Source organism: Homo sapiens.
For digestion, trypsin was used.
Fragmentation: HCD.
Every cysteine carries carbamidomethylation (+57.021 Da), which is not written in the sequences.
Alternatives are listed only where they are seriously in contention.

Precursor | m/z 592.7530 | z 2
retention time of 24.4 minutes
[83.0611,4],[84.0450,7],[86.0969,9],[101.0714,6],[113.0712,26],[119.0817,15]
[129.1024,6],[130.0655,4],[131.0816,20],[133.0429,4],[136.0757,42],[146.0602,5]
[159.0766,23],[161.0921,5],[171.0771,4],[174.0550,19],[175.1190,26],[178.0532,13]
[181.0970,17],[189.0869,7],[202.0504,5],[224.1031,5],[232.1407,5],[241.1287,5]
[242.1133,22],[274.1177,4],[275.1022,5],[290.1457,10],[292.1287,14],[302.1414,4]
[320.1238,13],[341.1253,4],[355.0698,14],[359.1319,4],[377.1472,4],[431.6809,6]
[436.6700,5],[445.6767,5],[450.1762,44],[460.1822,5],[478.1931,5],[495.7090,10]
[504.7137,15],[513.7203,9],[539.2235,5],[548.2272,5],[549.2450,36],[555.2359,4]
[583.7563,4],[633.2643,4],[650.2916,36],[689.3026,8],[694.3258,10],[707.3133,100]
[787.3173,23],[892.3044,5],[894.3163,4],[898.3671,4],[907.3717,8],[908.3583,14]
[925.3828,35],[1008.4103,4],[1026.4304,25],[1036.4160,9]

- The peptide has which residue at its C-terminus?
  It is arginine (R).

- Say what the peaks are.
  131.0816 a2, 133.0429 immonium C(cam), 159.0766 b2, 161.0921 internal-ST-CO, 171.0771 internal-ST-H2O, 175.1190 y1, 189.0869 internal-ST, 242.1133 b3-H2O, 290.1457 y2, 292.1287 internal-TW(+31.99)-CO, 320.1238 internal-TW(+31.99), 359.1319 internal-TW(+31.99)G-H2O, 377.1472 internal-TW(+31.99)G, 450.1762 y3, 460.1822 b4-H2O, 478.1931 b4, 504.7137 y8-H2O 2+, 513.7203 y8 2+, 548.2272 y9-H2O 2+, 549.2450 y4, 633.2643 y5-NH3, 650.2916 y5, 689.3026 y6-H2O, 707.3133 y6, 907.3717 y7-H2O, 908.3583 y7-NH3, 925.3828 y7, 1008.4103 y8-H2O, 1026.4304 y8

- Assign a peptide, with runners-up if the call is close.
  ASTW(+31.99)GTVCDR 0.90

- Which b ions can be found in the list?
  b2 and b4.